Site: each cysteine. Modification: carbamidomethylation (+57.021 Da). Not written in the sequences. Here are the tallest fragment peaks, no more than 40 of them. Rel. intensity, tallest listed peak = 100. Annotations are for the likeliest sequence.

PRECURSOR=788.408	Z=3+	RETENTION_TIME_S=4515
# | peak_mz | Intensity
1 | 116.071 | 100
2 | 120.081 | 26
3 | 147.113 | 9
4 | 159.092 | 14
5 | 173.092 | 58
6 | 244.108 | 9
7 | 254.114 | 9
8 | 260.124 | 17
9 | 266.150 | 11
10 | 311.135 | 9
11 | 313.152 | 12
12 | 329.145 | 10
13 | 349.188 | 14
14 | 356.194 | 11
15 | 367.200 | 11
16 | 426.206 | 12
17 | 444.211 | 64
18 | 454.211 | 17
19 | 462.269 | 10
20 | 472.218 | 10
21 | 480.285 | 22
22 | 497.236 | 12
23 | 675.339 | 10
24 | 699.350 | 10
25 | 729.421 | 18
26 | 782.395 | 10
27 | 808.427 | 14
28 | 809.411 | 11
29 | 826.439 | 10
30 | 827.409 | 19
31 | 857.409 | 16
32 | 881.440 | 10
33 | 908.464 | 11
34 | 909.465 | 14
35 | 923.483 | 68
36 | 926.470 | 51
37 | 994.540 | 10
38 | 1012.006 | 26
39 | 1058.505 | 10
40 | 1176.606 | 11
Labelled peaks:
116.071	y(1)
159.092	Imm-W
173.092	y(2)
244.108	int. GW
260.124	y(3)
266.150	int. PPA
313.152	int. PNT
329.145	y(4)-H2O
356.194	int. VQQ
367.200	int. TPPA
426.206	y(5)-H2O
444.211	y(5)
454.211	b(4)-H2O
472.218	b(4)
480.285	int. PPATL
699.350	b(6)
782.395	parent-H2O(3+)
808.427	y(9)-H2O
826.439	y(9)
827.409	b(7)
908.464	b(8)-H2O
923.483	y(10)
926.470	b(8)
Match: EVGWVQQVPNTTTPPATLPSSGP
Confidence: 0.90
Not ruled out: none
Modified residues: none
Matched intensity: 72%
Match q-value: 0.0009
From protein: Cytoglobin (Cygb, Q9CX80)
Residues: 168-190
Protein's organism: Mus musculus
Precursor neutral mass: 2362.202 Da

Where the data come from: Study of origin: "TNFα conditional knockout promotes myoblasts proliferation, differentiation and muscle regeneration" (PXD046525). Sample origin: Mus musculus. The sample: material: primary myoblasts; genotype: floxed control (Tnf flox); time: 2 days differentiation; extract: cytoplasmic protein fraction. The proteins had been digested by trypsin. The instrument was Orbitrap Exploris 480, and the fragmentation method was HCD.